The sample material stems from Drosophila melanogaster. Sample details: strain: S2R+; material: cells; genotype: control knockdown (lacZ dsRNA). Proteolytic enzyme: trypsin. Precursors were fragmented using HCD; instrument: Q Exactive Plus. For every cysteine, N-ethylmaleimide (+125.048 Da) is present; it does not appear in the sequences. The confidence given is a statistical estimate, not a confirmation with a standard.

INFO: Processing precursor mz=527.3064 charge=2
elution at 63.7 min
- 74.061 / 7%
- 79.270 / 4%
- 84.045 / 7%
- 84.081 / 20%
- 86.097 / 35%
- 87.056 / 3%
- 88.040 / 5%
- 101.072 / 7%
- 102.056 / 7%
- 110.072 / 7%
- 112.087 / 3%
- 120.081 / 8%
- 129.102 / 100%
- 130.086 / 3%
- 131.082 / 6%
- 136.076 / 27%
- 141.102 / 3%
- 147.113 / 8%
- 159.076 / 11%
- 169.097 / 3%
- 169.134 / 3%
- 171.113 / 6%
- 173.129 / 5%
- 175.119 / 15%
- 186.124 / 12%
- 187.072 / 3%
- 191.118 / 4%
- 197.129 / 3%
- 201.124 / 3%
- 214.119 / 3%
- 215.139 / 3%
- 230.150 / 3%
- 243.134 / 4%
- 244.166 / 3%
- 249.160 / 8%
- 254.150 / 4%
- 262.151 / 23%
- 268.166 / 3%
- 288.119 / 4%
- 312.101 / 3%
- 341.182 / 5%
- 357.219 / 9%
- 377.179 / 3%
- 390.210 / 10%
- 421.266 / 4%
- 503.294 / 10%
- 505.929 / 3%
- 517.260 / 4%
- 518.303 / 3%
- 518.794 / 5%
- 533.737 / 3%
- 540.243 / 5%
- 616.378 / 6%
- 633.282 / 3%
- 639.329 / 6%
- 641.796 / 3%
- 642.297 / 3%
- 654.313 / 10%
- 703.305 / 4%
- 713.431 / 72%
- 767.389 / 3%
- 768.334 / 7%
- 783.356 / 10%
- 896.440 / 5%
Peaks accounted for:
175.12,y1
262.15,y2
390.21,y3
503.29,y4
616.38,y5
713.43,y6
357.22,y6²⁺
421.27,y7²⁺
341.18,b3
84.05,a1
518.30,p-H2O²⁺
518.79,p-NH3²⁺
74.06,immonium T
84.08,immonium K-NH3
86.10,immonium L/I
101.07,immonium Q
112.09,immonium R-NH3
Peptide call: (pyro)-QTKPLLQSR (0.99)
Modified residues: cyclisation to pyroglutamate on the N-terminus | Elemental formula: C46H80N14O14 | Calculated monoisotopic mass: 1052.5978 Da | Neutral mass: 1052.598 Da | Residues the ladder does not order: Q1-T2